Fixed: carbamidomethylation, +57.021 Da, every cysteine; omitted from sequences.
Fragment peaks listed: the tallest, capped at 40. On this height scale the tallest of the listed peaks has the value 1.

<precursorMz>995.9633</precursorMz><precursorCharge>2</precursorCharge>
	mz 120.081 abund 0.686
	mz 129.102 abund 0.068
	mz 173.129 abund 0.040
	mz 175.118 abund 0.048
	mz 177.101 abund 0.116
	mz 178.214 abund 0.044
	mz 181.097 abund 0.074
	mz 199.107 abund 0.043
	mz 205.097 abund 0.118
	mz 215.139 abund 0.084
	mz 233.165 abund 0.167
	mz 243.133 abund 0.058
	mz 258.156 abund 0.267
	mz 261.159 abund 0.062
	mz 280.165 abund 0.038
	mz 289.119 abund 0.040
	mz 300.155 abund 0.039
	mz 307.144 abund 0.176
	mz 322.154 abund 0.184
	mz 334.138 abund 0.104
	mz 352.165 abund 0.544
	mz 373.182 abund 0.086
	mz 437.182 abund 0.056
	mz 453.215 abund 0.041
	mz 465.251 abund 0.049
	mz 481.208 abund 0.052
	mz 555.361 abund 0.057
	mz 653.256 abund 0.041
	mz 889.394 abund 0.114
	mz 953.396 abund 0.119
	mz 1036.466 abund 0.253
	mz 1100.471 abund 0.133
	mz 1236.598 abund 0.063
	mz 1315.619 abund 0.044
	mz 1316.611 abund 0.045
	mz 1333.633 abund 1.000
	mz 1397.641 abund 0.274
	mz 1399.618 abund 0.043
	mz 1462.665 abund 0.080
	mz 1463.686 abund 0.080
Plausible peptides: {"GFFIEPTVFSNVTDDM[+15.9949]R": 0.99}
Elemental formula: C89H131N21O29S
Calculated mass: 1989.9142 Da
Precursor error: -1.1 ppm
Bond coverage: 10 of 16
Fragment annotation: 1333.63 y12-CH4SO, 120.08 F immonium, 352.17 b3, 1397.64 y12, 258.16 y2-CH4SO, 1036.47 y9-CH4SO, 322.15 y2, 233.17 internal FI-CO, 1100.47 y9, 953.40 y8, 205.10 b2, 177.10 a2, 373.18 y3-CH4SO, 215.14 internal IE-CO, 181.10 internal PT-H2O, 261.16 internal FI, 243.13 internal IE, 437.18 y3, 465.25 b4, 175.12 y1, 199.11 internal PT, 653.26 y5

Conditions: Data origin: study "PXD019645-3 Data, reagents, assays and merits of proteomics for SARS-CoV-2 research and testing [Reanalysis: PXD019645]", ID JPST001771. Recorded for this sample: material: cells. Digestion: trypsin. The peptides were measured on Orbitrap Fusion Lumos.